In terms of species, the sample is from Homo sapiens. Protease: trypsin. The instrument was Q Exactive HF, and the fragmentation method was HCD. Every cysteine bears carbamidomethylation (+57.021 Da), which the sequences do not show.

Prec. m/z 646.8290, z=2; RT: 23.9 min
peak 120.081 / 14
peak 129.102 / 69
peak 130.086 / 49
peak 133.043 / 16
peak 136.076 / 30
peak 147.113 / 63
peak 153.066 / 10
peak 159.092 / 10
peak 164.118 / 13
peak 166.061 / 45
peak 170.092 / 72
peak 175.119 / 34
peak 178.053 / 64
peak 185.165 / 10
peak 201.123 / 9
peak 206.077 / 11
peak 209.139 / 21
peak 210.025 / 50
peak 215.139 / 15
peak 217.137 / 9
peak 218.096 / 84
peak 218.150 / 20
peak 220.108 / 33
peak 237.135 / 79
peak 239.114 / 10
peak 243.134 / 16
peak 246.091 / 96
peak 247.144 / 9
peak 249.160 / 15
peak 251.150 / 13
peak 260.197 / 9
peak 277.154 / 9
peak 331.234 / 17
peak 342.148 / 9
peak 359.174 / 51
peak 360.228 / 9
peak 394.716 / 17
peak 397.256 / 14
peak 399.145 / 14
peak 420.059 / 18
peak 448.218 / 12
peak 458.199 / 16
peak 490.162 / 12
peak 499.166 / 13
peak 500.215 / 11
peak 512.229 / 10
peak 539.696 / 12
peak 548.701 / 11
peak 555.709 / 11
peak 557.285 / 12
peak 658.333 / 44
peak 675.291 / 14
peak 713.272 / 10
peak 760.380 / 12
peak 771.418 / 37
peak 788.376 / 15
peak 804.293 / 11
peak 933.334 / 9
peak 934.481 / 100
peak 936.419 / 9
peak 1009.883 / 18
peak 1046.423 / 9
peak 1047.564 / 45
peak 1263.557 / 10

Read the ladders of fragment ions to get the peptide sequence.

A neutral mass of 1291.643 Da follows from the precursor at m/z 646.8290 with charge 2+.

y series from the C-terminal end, starting value H2O + H+ (19.018):
y1 147.113: +128.095 = K
y2 260.197: +113.084 = L/I
y3 397.256: +137.059 = H
y4 557.285: +160.029 = C(+57.02)
y5 658.333: +101.048 = T
y6 771.418: +113.085 = L/I
y7 934.481: +163.063 = Y
y8 1047.564: +113.083 = L/I
Between the last y ion and the whole peptide (MH+): 245.09 = a gap that fits M + N (order open)

b ions in order from the N-terminus, measured from a proton (1.007):
b2 246.091: +245.084 = a gap that fits M + N (order open)
b3 359.174: +113.083 = L/I

Partial sequence: <gap 245.084>LYLTCHLK. Each L may be isoleucine.

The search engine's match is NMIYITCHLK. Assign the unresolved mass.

Gap 245.084 -> NM (245.083)
Total: 1291.642 Da calculated, 1291.643 Da from the precursor.

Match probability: 0.99
Matched peaks:
m/z 129.10: y1-H2O+
m/z 130.09: y1-NH3+
m/z 133.04: C(cam) immonium
m/z 136.08: Y immonium
m/z 147.11: y1+
m/z 218.10: a2+
m/z 246.09: b2+
m/z 260.20: y2+
m/z 342.15: b3-NH3+
m/z 359.17: b3+
m/z 397.26: y3+
m/z 399.15: int. TCH
m/z 512.23: int. ITCH
m/z 557.29: y4+
m/z 658.33: y5+
m/z 771.42: y6+
m/z 934.48: y7+
m/z 1047.56: y8+